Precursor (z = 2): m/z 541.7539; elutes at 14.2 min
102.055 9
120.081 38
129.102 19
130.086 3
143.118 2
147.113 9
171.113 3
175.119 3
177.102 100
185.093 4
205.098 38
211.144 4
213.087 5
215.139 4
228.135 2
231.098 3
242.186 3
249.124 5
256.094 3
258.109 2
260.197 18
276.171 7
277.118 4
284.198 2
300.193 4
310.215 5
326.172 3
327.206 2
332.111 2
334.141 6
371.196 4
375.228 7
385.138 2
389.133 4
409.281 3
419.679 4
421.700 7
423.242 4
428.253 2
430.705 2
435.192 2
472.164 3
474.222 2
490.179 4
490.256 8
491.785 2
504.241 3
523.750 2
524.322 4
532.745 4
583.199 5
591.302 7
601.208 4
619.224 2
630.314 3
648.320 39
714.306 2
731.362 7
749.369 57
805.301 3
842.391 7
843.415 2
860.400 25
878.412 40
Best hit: GFETGTDDLK
Confidence in the match: 0.99
PTMs: none
Chemical formula: C46H71N11O19
Theoretical neutral mass: 1081.4928 Da
Mass error: +0.4 ppm
Precursor neutral mass: 1081.493 Da
Order not shown by the fragments: G1-F2
Fragment annotation: 147.113 = y1, 260.197 = y2, 375.228 = y3, 490.256 = y4, 591.302 = y5, 648.320 = y6, 749.369 = y7, 878.412 = y8, 205.098 = b2, 334.141 = b3, 435.192 = b4, 129.102 = y1-H2O, 130.086 = y1-NH3, 242.186 = y2-H2O, 630.314 = y6-H2O, 731.362 = y7-H2O, 860.400 = y8-H2O, 430.705 = y8-H2O²⁺, 504.241 = y9-H2O²⁺, 805.301 = b8-H2O, 177.102 = a2, 532.745 = parent-H2O²⁺, 213.087 = int ET-H2O, 231.098 = int ET, 249.124 = int FE-CO, 277.118 = int FE, 332.111 = int TDD, 389.133 = int GTDD, 102.055 = imm. E, 120.081 = imm. F

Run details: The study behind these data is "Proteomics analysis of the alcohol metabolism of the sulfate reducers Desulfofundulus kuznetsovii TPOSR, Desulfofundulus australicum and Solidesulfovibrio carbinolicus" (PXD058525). Experimental condition: organism: Desulfofundulus kuznetsovii; strain: TPOSR; material: cells; genotype: wild type; treatment: electron donor: butanol; dose: 5 mM; medium: sulfate basal medium with cobalt and vitamin B12; time: mid-exponential phase; setting: 55 °C. Protein cleavage by trypsin. Instrument: Orbitrap Exploris 480, HCD.